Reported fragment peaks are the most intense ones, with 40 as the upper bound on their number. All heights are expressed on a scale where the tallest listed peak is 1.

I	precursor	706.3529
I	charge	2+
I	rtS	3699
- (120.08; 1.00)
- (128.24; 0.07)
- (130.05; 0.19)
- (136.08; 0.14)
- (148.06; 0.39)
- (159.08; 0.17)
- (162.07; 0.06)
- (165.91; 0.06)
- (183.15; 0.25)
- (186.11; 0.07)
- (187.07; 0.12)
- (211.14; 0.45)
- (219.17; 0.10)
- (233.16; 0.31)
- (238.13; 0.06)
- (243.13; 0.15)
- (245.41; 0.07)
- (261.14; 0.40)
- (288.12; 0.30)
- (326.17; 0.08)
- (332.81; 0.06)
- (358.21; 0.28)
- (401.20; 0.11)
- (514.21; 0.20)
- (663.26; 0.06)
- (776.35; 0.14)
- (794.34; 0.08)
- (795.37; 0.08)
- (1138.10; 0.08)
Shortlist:
  TGEIETYPLFLE, 99%
Calculated mass: 1410.6919 Da; Error: -0.4 ppm; Matched intensity: 74%; Bond coverage: 5 of 11; Neutral mass: 1410.691 Da; Residues whose order the peaks leave open: T1-G2, E5-F10
What each peak is: imm F 120.08, y1-H2O 130.05, imm Y 136.08, y1 148.06, b2 159.08, int(PL-CO) 183.15, int(GE) 187.07, int(PL) 211.14, y2-H2O 243.13, y2 261.14, b3 288.12, int(PLF) 358.21, b4 401.20, b7-H2O 776.35

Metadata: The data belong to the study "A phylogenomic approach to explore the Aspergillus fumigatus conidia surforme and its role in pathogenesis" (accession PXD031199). Experimental condition: material: conidial surface peptides (trypsin shaving); medium: potato dextrose agar. Protease used: trypsin. Data acquired on Q Exactive HF.